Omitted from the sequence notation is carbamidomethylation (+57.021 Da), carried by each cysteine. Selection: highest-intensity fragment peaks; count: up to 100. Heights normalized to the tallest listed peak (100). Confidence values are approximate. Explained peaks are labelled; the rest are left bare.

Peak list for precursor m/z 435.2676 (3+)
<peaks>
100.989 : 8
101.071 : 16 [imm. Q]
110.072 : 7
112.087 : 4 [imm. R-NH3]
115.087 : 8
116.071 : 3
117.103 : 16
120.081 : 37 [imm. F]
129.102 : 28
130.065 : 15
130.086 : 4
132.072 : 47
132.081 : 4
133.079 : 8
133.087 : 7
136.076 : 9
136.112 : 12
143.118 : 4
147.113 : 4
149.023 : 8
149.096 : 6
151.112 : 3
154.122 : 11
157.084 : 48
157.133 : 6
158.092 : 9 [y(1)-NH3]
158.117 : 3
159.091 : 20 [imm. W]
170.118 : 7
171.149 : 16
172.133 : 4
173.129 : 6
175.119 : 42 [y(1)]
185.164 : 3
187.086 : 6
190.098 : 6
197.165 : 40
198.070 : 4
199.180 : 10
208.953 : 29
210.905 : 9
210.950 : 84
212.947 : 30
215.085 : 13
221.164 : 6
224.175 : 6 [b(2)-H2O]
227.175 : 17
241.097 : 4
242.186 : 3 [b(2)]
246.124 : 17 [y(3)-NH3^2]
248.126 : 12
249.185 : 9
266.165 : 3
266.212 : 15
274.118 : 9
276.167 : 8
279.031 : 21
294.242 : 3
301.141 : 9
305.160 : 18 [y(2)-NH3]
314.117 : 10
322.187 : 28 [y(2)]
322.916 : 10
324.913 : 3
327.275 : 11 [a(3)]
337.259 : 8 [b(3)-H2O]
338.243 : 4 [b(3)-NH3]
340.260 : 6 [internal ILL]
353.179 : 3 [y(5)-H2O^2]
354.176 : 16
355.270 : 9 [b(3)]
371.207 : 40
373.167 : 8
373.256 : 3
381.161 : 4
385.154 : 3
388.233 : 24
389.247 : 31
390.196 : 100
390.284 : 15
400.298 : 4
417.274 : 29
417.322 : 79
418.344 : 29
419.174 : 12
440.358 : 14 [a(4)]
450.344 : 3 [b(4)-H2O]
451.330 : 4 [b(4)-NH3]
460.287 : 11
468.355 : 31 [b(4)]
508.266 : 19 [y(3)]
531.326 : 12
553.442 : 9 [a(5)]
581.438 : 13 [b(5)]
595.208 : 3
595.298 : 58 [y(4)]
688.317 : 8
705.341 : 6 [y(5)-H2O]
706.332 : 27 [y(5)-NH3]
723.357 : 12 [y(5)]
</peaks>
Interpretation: KILLLQSWFR
Confidence in the match: 0.99
Other candidates: none in contention
Mods: none
Precursor error: -0.2 ppm
Matched intensity: 28%
Cleavages seen: 8 of 9
Source protein: Unconventional myosin-IXb (MYO9B, Q13459)
Taxon: Homo sapiens
Stretches of unproven order: K1-I2

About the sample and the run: The sample was prepared from Homo sapiens. Sample details: material: peripheral blood mononuclear cells; treatment: untreated control; extract: cytoplasmic proteins; method: LC-MS/MS, Q Exactive. Peptides were produced with trypsin as the protease. Precursor fragmentation: HCD.